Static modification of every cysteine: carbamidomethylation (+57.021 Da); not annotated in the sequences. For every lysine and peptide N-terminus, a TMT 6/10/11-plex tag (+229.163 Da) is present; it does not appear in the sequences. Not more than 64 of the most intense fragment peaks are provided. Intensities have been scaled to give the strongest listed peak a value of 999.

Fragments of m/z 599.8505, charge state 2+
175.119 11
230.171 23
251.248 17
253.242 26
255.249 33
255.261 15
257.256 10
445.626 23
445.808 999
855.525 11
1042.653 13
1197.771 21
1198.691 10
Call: TCIVIAHR
Est. probability: 0.60
Other possibilities: none in contention
Peaks accounted for: {"175.119": "y1", "230.171": "whole tag", "1198.691": "precursor"}

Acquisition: The sample material stems from Cyprinodon variegatus. The sample: run type: fraction series; material: liver; sex: male; TMT mix: 5 ethinyl estradiol 100 ng/L pools and 5 solvent control (DMSO) pools; time: 7 days exposure. Digested with trypsin. The mass spectrometer was LTQ Orbitrap Elite.